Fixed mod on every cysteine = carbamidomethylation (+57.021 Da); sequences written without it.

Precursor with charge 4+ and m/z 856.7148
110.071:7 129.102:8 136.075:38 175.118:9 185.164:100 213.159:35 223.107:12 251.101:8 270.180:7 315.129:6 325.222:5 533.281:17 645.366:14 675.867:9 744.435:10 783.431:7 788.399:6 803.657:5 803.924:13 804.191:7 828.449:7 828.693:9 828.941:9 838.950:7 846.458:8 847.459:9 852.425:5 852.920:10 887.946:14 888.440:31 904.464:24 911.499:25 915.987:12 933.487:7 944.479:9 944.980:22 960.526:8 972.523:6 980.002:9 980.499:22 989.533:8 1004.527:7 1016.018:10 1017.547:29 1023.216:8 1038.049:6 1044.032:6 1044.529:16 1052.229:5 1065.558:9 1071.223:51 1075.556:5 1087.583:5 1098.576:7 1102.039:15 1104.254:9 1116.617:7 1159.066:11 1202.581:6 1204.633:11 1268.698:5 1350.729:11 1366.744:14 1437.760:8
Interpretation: IVGSTSFPVKAYVMLHQKSPHVLCVTQQLR
Probability correct: 99%
PTMs: only the fixed ones; Formula: C154H251N43O41S2; Precursor mass error: -0.5 ppm; Matched intensity: 60%; Cleavages seen: 22 of 29; Source protein: Zona pellucida-binding protein 1 (ZPBP, Q9BS86); Species: Homo sapiens; Neutral mass: 3422.830 Da
Matched peaks:
110.071:7(Imm-H) 129.102:8(n/a) 136.075:38(Imm-Y) 175.118:9(y1) 185.164:100(a2) 213.159:35(b2) 223.107:12(n/a) 251.101:8(n/a) 270.180:7(b3) 315.129:6(n/a) 325.222:5(PVK internal) 533.281:17(n/a) 645.366:14(y5) 675.867:9(y11++) 744.435:10(y6) 783.431:7(y13++) 788.399:6(n/a) 803.657:5(n/a) 803.924:13(n/a) 804.191:7(n/a) 828.449:7(n/a) 828.693:9(n/a) 828.941:9(n/a) 838.950:7(y14-NH3++) 846.458:8(n/a) 847.459:9(y14++) 852.425:5(n/a) 852.920:10(n/a) 887.946:14(n/a) 888.440:31(n/a) 904.464:24(y7) 911.499:25(y23+++) 915.987:12(y15++) 933.487:7(n/a) 944.479:9(n/a) 944.980:22(n/a) 960.526:8(y24+++) 972.523:6(y16++) 980.002:9(n/a) 980.499:22(n/a) 989.533:8(y25+++) 1004.527:7(n/a) 1016.018:10(n/a) 1017.547:29(y8) 1023.216:8(y26+++) 1038.049:6(y17++) 1044.032:6(n/a) 1044.529:16(n/a) 1052.229:5(y27+++) 1065.558:9(n/a) 1071.223:51(y28+++) 1075.556:5(n/a) 1087.583:5(y18++) 1098.576:7(n/a) 1102.039:15(n/a) 1104.254:9(y29+++) 1116.617:7(y9) 1159.066:11(n/a) 1202.581:6(n/a) 1204.633:11(y20++) 1268.698:5(n/a) 1350.729:11(y11) 1366.744:14(y23++) 1437.760:8(y12)

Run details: The biological material was derived from Homo sapiens. Experimental condition: material: ejaculated spermatozoa. Digestion protease: trypsin. MS/MS fragmentation: HCD.